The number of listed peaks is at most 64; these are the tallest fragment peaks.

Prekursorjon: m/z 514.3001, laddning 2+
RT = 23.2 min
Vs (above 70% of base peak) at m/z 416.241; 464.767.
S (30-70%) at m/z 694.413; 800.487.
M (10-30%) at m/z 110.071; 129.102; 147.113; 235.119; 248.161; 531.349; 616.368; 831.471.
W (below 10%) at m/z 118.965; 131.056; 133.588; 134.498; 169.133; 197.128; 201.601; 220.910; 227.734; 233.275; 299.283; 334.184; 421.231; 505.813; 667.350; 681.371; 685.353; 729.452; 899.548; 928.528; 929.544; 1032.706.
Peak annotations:
147.113  y1
248.161  y2
531.349  y5
694.413  y6
831.471  y7
416.241  y7++
928.528  y8
464.767  y8++
197.128  b2
334.184  b3
667.350  b6
129.102  y1-H2O
169.133  a2
235.119  int. PH
681.371  int. PHYGLL
110.071  Imm-H
Candidates, best first:
* VPHYGLLTK | firm, 99%
Modified residues: none
Monoisotopic mass: 1026.5862 Da
Precursor error: -0.6 ppm
Matched intensity: 73%
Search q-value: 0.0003
Protein: Cysteine--tRNA ligase (cysS2, A0A0D8FT03)
Location: 148-156
Measured neutral mass: 1026.586 Da

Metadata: Taxon: Ferrimicrobium acidiphilum DSM 19497. The proteins had been digested by trypsin. Setup: Orbitrap Fusion, HCD.